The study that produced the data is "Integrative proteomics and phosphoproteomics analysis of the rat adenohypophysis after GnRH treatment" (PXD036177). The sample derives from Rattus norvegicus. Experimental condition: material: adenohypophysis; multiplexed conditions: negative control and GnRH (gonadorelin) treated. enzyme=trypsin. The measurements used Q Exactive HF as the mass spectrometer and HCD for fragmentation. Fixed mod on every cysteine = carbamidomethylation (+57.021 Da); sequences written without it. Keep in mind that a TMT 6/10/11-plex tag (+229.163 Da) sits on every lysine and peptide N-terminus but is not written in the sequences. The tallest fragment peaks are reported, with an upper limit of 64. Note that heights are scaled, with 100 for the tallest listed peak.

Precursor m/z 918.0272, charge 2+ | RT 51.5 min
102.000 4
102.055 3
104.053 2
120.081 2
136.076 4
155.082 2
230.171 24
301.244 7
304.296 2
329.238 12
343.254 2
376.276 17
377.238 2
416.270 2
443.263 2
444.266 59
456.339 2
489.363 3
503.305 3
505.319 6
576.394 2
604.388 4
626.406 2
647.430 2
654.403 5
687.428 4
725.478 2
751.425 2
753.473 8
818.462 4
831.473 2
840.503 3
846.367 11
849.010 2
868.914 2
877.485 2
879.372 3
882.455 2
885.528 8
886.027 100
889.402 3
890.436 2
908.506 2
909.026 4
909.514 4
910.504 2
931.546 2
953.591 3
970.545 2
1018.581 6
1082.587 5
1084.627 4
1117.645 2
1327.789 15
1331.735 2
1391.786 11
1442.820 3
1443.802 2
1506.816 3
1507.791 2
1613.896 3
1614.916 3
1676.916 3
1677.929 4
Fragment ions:
  376.276 y1+ +K
  505.319 y2+ +E
  604.388 y3+ +V
  751.425 y4+ +M[Oxidation]
  882.455 y5+ +M
  1082.587 y7+ +SL
  1391.786 y10+ +PLV
  1506.816 y11+ +D
  329.238 b1+ +V
  444.266 b2+ +D
  654.403 b4+ +PL
  753.473 b5+ +V
  840.503 b6+ +S
  953.591 b7+ +L
  1084.627 b8+ +M
  687.428 y4-CH4SO+
  818.462 y5-CH4SO+
  931.546 y6-CH4SO+
  1018.581 y7-CH4SO+
  1117.645 y8-CH4SO+
  1327.789 y10-CH4SO+
  1442.820 y11-CH4SO+
  301.244 a1+
  416.270 a2+
  626.406 a4+
  725.478 a5+
  886.027 parent-CH4SO++
  909.026 parent-H2O++
  909.514 parent-NH3++
  102.055 imm. E
  104.053 imm. M
  230.171 whole tag
Potential peptides:
1. VDPLVSLMM[Oxidation]VEK (0.99)
Calculated mass: 1834.0350 Da; Error: +2.7 ppm; Explained intensity: 79%; Bond coverage: 10 of 11; Precursor neutral mass: 1834.040 Da; Residues whose order the peaks leave open: P3-L4